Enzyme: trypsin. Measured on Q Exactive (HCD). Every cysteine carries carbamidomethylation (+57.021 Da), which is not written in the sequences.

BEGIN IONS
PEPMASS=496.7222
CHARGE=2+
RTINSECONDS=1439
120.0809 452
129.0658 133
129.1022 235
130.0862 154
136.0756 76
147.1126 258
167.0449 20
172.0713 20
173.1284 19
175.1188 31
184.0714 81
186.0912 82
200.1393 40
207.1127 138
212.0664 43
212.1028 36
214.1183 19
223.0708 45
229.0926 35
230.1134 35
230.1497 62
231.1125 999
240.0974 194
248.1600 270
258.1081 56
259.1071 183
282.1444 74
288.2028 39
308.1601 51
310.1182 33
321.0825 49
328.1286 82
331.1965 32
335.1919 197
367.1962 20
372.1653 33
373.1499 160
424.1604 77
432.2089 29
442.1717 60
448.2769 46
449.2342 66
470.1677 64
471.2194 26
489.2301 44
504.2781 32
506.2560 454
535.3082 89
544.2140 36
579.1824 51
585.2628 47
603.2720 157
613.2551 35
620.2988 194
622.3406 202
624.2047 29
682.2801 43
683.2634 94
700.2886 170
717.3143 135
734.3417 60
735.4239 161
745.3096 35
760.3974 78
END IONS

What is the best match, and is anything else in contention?
[Gln->pyro-Glu]-QFNNGNSTK, probability 90%

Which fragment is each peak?
Imm-F = 120.0809, y1-H2O = 129.1022, y1-NH3 = 130.0862, y1 = 147.1126, internal NG = 172.0713, internal NN = 229.0926, y2-H2O = 230.1497, a2 = 231.1125, y2 = 248.1600, b2 = 259.1071, y3 = 335.1919, b3 = 373.1499, y4-NH3 = 432.2089, y4 = 449.2342, b4-NH3 = 470.1677, y5-NH3 = 489.2301, y5 = 506.2560, b5 = 544.2140, y6-NH3 = 603.2720, y6 = 620.2988, y7-NH3 = 717.3143, y7 = 734.3417

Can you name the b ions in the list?
b2, b3 and b5.

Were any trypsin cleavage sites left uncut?
No missed sites.